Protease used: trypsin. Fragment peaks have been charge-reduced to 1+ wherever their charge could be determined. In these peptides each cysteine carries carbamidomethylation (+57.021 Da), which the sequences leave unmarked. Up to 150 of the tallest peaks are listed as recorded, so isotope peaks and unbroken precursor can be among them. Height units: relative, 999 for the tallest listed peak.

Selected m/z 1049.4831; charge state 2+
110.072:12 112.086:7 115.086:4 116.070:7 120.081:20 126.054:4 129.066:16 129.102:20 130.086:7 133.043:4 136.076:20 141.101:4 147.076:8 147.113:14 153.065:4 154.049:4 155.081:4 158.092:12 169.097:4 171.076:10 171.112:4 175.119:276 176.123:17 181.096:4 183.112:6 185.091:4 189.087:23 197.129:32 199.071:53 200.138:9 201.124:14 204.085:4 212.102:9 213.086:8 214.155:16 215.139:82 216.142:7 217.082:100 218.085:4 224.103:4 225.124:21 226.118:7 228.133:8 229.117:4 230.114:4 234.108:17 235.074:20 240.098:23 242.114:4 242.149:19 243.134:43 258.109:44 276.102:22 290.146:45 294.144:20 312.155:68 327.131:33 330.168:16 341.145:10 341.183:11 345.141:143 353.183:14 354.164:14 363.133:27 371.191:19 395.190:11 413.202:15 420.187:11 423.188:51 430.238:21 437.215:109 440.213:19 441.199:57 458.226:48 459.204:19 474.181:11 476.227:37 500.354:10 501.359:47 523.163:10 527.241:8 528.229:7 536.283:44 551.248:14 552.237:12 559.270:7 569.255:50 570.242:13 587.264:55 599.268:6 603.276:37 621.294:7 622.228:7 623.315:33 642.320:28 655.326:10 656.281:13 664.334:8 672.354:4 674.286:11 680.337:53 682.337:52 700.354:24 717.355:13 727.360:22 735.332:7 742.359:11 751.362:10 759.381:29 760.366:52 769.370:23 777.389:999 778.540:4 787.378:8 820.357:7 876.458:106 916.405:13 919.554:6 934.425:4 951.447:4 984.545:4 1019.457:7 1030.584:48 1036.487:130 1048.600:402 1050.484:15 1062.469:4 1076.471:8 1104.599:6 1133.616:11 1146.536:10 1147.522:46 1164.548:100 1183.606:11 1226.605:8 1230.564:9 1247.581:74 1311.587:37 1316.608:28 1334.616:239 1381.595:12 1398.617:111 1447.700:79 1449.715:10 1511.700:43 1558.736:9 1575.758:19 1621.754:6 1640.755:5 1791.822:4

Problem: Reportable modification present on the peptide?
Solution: Yes. What should be reported: oxidation on M8.

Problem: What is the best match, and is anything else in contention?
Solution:
* EISEQLSM[Oxidation]QCVPGSVFDR - near certain

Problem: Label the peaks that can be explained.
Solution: 112.086: imm R-NH3; 120.081: imm F; 133.043: imm C(cam); 155.081: PG internal; 158.092: y1-NH3; 175.119: y1; 176.123: y1 13C; 183.112: IS-H2O internal; 189.087: SE-CO internal; 197.129: VP internal; 199.071: SE-H2O internal; 201.124: IS internal; 214.155: QL-CO internal; 215.139: a2; 216.142: a2 13C; 217.082: SE internal; 218.085: SE internal 13C; 224.103: PGS-H2O internal; 225.124: b2-H2O; 230.114: EQ-CO internal; 235.074: SM[Oxidation] internal; 240.098: EQ-H2O internal; 242.114: PGS internal; 242.149: QL internal; 243.134: b2; 258.109: EQ internal; 276.102: M[Oxidation]Q internal; 290.146: y2; 312.155: b3-H2O; 327.131: SEQ-H2O internal; 330.168: b3; 341.183: VPGS internal; 345.141: SEQ internal; 353.183: EQL-H2O internal; 363.133: SM[Oxidation]Q internal; 371.191: EQL internal; 420.187: y3-NH3; 437.215: y3; 441.199: b4-H2O; 458.226: ISEQ internal; 459.204: b4; 523.163: SM[Oxidation]QC internal; 536.283: y4; 559.270: a5; 569.255: b5-H2O; 570.242: b5-NH3; 587.264: b5; 603.276: PGSVFD internal; 623.315: y5; 672.354: a6; 680.337: y6; 682.337: b6-H2O; 700.354: b6; 759.381: y7-H2O; 760.366: y7-NH3; 769.370: b7-H2O; 777.389: y7; 787.378: b7; 876.458: y8; 916.405: b8-H2O; 934.425: b8; 1019.457: y9-NH3; 1036.487: y9; 1062.469: b9; 1146.536: y10-H2O; 1147.522: y10-NH3; 1164.548: y10; 1247.581: y11-CH4SO; 1311.587: y11; 1334.616: y12-CH4SO; 1381.595: y12-NH3; 1398.617: y12; 1447.700: y13-CH4SO; 1511.700: y13; 1575.758: y14-CH4SO; 1621.754: y14-H2O; 1791.822: y16-CH4SO